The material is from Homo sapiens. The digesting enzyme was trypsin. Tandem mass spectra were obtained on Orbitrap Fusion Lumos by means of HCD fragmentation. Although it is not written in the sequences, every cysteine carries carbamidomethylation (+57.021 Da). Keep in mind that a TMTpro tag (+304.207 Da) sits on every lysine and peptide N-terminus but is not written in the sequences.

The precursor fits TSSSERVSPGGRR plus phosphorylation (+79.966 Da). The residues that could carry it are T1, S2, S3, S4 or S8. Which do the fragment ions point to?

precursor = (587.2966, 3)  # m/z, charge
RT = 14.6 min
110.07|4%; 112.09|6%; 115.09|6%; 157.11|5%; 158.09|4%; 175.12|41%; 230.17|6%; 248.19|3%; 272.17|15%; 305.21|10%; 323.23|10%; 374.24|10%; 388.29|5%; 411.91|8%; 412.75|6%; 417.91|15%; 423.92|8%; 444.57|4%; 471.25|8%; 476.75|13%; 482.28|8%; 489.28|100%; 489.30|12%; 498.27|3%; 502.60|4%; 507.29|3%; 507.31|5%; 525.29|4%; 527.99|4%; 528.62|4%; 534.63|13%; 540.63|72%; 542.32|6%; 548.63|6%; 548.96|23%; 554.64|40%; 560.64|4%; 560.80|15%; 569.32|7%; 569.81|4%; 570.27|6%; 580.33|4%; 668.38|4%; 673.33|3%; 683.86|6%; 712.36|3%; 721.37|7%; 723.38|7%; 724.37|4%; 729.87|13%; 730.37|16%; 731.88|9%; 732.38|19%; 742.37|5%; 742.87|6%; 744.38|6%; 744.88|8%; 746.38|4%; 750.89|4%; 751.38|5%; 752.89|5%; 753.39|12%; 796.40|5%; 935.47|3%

Modification site S8, peptide TSSSERVS(ph)PGGRR. A fit to b6++ at 476.75 and b5 at 796.40 is obtained with S8 and not with S4. Evidence: b6++ at 476.75, b3 at 580.33 and b5 at 796.40. Fits S8. Does not fit S3. Ion evidence (b6++ at 476.75, b3 at 580.33 and b5 at 796.40) fits S8, not S2.

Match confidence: firm, 99%
Explained peaks:
175.12	y1
554.64	prec-H3PO4+++
560.80	b8-H3PO4++
476.75	b6++
305.21	tag ion
112.09	immonium R-NH3
542.32	y5
796.40	b5
157.11	y1-H2O
158.09	y1-NH3
525.29	y5-NH3
580.33	b3
935.47	b6-NH3
498.27	y9-H3PO4++